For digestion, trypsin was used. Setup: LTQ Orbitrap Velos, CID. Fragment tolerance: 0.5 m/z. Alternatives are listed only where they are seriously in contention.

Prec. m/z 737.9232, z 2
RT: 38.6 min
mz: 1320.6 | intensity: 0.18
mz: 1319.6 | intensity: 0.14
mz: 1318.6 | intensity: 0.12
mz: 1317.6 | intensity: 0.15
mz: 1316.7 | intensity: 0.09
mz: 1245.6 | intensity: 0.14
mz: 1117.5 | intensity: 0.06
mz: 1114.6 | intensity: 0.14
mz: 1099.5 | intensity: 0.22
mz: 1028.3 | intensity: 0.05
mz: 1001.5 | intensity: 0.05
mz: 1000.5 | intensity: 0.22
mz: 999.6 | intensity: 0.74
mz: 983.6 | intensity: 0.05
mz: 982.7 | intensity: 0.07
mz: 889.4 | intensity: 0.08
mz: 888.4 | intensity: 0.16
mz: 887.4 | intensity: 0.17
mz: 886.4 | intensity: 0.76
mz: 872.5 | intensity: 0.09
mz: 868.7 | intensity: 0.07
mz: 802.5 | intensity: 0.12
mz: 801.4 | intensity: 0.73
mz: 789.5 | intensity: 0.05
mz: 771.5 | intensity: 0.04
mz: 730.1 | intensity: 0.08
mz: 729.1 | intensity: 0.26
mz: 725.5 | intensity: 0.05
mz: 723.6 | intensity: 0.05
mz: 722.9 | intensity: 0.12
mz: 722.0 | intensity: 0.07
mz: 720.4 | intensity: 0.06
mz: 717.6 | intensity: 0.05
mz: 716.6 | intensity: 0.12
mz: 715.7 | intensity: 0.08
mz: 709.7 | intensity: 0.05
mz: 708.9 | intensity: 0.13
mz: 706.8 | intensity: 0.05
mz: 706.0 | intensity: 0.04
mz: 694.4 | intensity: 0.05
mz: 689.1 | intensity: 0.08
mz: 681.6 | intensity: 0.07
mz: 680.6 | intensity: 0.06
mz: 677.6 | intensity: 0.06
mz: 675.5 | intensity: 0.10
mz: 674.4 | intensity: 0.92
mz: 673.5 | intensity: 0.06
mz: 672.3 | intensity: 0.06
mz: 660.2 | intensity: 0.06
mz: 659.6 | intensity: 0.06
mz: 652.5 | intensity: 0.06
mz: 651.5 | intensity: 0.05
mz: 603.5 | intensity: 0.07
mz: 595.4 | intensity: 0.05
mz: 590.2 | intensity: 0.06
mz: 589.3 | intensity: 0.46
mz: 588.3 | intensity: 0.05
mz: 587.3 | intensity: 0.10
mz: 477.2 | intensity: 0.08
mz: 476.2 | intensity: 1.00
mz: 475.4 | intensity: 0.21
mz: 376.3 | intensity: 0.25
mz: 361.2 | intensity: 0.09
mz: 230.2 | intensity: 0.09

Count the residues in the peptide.
9 residues long.

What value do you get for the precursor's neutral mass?
The calculation (m/z − 1.00728) × 2 returns 1473.832 Da.

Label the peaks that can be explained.
y1 376.3; y2 475.4; y3 603.5; y4 674.4; y5 789.5; y6 886.4; y7 999.6; y8 1114.6; b1 361.2; b2 476.2; b3 589.3; b5 801.4; b6 872.5; b8 1099.5; y5-H2O 771.5; p-H2O^2+ 729.1; b2 13C 477.2; b3 13C 590.2; y4 13C 675.5; b5 13C 802.5; y6 13C 887.4

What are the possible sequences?
(tmt)-MDLPDAQVK(tmt) (prob. 0.99)